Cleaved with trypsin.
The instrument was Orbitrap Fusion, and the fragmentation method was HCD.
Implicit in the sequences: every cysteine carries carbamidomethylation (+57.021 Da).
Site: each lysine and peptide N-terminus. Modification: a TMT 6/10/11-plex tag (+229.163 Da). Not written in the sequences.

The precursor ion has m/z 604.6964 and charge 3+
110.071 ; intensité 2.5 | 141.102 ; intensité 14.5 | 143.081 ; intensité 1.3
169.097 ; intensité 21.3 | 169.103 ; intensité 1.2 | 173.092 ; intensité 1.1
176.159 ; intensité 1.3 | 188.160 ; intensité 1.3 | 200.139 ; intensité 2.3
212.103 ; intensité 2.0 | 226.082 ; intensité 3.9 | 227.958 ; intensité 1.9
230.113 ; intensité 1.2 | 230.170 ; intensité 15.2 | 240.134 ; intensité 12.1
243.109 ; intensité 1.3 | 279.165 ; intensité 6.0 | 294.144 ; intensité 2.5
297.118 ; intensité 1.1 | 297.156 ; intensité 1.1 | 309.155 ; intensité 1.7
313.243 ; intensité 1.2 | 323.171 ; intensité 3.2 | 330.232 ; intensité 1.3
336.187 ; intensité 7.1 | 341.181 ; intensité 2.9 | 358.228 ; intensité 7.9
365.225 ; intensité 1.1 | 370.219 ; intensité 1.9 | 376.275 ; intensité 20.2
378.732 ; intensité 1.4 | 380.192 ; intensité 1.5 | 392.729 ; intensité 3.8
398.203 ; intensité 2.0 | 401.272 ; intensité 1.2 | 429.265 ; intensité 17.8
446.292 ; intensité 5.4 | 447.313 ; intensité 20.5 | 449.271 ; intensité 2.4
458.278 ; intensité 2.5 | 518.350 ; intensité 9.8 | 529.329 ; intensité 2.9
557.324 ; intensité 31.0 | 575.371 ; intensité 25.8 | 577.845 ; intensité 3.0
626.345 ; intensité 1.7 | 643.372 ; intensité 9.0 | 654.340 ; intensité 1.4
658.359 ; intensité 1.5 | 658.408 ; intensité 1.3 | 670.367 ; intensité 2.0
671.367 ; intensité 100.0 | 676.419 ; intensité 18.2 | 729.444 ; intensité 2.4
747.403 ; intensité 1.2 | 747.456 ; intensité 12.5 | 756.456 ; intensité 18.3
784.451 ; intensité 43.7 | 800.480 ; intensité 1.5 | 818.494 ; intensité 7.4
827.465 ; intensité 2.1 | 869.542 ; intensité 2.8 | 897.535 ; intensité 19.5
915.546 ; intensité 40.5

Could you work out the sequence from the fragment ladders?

For precursor m/z 604.6964 and charge 3+: neutral mass 1811.067 Da.

The y series goes from the C-terminus, and its starting value is water plus a proton (19.018):
y1 376.275: +357.257 = K(+229.16)
y2 447.313: +71.038 = A
y3 518.350: +71.037 = A
y4 575.371: +57.021 = G
y5 676.419: +101.048 = T
y6 747.456: +71.037 = A
y7 818.494: +71.038 = A
y8 915.546: +97.052 = P
From the last y ion to the whole peptide (MH+): 896.53 = a gap that this step does not resolve

b series | from N-terminus | start H+ (1.007):
b? 358.228: +357.221 = a gap consistent with Q, or A + G, after taking off the terminal +229.16
b? 429.265: +71.037 = A
b? 557.324: +128.059 = Q
b? 671.367: +114.043 = N
b? 784.451: +113.084 = L/I
b? 897.535: +113.084 = L/I

Reading, N- to C-terminus: <gap 357.221>AQNLLPAATGAAK (unresolved stretches are given as masses). I and L are not distinguished.

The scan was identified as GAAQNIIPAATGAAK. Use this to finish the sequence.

(tmt)-GA accounts for the 357.221 gap (calc. 357.222).
The whole peptide comes to 1811.067 Da, against 1811.067 measured.

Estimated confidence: secure
Annotation: 141.102 -> int PA-CO, 143.081 -> int AA, 169.097 -> int PA, 173.092 -> int AT, 212.103 -> int ATG-H2O, 230.113 -> int ATG, 230.170 -> whole tag, 240.134 -> int PAA, 243.109 -> int QN, 330.232 -> a2, 341.181 -> int PAAT, 358.228 -> b2, 365.225 -> y6-H2O 2+, 376.275 -> y1, 398.203 -> int PAATG, 401.272 -> a3, 429.265 -> b3, 447.313 -> y2, 449.271 -> y8-H2O 2+, 458.278 -> y8 2+, 518.350 -> y3, 529.329 -> a4, 557.324 -> b4, 575.371 -> y4, 643.372 -> a5, 654.340 -> b5-NH3, 658.408 -> y5-H2O, 671.367 -> b5, 676.419 -> y5, 729.444 -> y6-H2O, 747.456 -> y6, 756.456 -> a6, 784.451 -> b6, 800.480 -> y7-H2O, 818.494 -> y7, 869.542 -> a7, 897.535 -> b7, 915.546 -> y8